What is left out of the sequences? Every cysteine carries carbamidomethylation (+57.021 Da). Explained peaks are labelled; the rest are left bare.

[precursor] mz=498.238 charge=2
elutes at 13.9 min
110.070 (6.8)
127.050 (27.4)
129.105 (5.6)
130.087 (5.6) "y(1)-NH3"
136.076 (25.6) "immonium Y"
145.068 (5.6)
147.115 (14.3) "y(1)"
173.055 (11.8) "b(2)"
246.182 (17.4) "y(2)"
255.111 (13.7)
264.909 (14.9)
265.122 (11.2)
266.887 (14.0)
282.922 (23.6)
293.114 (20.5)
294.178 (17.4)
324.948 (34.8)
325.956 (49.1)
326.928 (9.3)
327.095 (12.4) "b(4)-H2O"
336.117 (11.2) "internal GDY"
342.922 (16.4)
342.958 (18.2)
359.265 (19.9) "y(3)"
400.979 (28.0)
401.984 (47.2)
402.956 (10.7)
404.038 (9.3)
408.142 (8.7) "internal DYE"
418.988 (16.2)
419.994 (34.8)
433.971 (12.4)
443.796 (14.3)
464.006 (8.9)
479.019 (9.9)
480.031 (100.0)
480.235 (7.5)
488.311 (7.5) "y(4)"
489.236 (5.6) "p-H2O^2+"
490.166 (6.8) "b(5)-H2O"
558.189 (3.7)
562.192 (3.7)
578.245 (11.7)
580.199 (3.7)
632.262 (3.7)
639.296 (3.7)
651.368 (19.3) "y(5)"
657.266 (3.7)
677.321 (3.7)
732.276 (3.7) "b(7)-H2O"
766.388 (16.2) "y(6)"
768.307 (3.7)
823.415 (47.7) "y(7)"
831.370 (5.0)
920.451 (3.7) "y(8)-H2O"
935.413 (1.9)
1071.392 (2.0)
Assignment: GDGDYELVK
Confidence in the match: high
PTMs: none | Monoisotopic mass: 994.4607 Da | Bonds covered: 7 of 8 | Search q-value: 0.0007

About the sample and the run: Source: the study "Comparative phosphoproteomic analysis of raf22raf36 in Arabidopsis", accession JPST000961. The material is from Arabidopsis thaliana. The proteins were cleaved with trypsin. Measurements were performed with TripleTOF 5600 as the instrument.